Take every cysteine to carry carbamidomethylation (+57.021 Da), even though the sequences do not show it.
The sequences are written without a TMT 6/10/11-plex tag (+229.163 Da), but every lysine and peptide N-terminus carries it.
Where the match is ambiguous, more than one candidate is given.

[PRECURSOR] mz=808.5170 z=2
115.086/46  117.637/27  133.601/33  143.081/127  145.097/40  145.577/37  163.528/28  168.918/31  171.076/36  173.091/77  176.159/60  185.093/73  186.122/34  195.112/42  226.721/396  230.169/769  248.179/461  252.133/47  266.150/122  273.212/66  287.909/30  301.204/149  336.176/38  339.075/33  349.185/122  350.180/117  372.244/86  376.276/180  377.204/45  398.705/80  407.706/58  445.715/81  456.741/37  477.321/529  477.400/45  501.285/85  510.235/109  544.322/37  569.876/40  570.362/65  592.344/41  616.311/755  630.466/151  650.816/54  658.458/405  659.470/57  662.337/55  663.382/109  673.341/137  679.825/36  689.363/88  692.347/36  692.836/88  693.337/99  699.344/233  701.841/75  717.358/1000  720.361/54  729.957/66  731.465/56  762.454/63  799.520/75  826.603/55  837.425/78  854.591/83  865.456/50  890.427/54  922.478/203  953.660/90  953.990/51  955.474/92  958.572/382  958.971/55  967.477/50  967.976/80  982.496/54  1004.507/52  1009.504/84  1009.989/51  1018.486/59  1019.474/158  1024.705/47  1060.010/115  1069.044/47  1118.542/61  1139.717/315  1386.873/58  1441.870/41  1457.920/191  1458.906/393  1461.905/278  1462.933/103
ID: AKPVVADTK
Confidence in the match: 0.99
Close rivals: n/a
Modifications: only the fixed ones; Mass error: -5.1 ppm; Intensity explained: 31%
Ions assigned:
230.17: intact tag
273.21: a1
301.20: b1
376.28: y1
477.32: y2
570.36: b7++
592.34: y3
630.47: a2
658.46: b2
659.47: b2 isotope
663.38: y4
762.45: y5
799.52: precursor-H2O++
854.59: b4
953.66: b5
958.57: y7
1024.71: b6
1139.72: b7

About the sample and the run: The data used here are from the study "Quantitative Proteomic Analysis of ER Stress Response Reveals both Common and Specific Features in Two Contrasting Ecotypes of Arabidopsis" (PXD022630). The sample originates from Arabidopsis thaliana. Sample details: material: whole seedlings. Proteins were cut into peptides with trypsin. The fragmentation method was HCD, and the measurements were made on Q Exactive.